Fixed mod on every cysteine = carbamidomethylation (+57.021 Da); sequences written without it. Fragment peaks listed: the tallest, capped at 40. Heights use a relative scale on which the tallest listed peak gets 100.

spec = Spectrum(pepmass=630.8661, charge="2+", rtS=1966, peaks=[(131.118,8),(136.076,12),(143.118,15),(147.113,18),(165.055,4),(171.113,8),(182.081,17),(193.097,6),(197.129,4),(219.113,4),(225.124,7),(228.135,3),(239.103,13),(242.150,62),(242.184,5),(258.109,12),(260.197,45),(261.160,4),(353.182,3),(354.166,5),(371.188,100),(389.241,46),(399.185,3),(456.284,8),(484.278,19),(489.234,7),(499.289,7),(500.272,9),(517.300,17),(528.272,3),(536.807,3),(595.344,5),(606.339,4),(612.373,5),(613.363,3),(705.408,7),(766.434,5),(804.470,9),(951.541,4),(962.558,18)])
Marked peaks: 136.076: immonium Y, 143.118: a2, 147.113: y1, 171.113: b2, 242.184: y2-H2O, 260.197: y2, 489.234: internal-PVYE, 536.807: y9-H2O^2+, 766.434: y6, 962.558: y8
Candidate: GLQPVYEITLK
Reliability: 99%
Modifications: none
Elemental formula: C59H97N13O17
Error: +4.0 ppm
Explained intensity: 25%
Precursor neutral mass: 1259.718 Da
Order not fixed by the main ion series: G1-L2, P4-V5, Y6-T9

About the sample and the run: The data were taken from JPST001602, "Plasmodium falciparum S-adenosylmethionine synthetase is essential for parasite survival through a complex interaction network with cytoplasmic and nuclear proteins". Sample details: organism: Plasmodium falciparum; strain: NF54; extract: streptavidin pull-down of biotinylated proteins; method: nanoLC-MS/MS Orbitrap Exploris 480 DDA positive mode. Proteins were cut into peptides with trypsin. Dissociation method: HCD.